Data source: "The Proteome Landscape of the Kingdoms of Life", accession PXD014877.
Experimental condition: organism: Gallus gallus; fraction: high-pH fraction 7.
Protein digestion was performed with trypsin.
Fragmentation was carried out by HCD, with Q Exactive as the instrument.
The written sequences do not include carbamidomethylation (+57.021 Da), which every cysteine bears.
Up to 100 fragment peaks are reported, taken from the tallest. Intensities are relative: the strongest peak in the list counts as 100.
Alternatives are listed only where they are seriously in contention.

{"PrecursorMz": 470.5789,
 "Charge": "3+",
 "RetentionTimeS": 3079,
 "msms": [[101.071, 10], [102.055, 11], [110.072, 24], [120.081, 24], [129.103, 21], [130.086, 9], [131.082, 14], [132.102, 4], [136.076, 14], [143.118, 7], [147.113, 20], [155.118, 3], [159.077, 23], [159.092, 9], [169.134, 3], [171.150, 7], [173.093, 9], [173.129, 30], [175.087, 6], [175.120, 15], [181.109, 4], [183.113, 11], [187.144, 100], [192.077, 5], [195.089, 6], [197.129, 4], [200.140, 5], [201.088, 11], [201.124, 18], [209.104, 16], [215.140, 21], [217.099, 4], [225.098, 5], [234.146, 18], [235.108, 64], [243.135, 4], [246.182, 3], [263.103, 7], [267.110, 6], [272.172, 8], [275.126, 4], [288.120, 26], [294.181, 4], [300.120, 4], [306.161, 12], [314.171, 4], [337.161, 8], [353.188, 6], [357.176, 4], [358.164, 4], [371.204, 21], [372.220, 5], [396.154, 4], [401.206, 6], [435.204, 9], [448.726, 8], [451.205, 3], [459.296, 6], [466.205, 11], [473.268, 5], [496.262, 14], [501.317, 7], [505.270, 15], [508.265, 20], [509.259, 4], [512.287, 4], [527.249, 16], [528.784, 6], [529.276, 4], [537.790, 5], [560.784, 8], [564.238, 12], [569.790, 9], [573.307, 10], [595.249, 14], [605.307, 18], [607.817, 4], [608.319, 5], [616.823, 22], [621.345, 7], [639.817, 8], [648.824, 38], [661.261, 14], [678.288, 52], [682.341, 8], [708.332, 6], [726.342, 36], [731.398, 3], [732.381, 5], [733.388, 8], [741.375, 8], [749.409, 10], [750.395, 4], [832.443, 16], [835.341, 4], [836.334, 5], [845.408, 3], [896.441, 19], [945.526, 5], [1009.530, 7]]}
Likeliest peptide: ISAEIM[+15.9949]QLHHSK (very strong)
Calculated mass: 1408.7133 Da
Mass error: +1.1 ppm
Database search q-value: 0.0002
Precursor neutral mass: 1408.715 Da
Residues whose order the peaks leave open: none
Assigned peaks:
y1 147.113
y2 234.146
y3 371.204
y4 508.265
y5 621.345
y6 749.409
y7 896.441
y7^2 448.726
y8 1009.530
y8^2 505.270
y9^2 569.790
y10^2 605.307
y11^2 648.824
b2 201.124
b4 401.206
y1-18 129.103
y1-17 130.086
y6-18 731.398
y6-17 732.381
y7-64 832.443
y8-64 945.526
y8-64^2 473.268
y8-18^2 496.262
y9-64^2 537.790
y9-18^2 560.784
y10-64^2 573.307
y11-64^2 616.823
y11-18^2 639.817
b2-18 183.113
a2 173.129
int(SAE) 288.120
int(AEI) 314.171
imm(Q) 101.071
imm(E) 102.055
imm(H) 110.072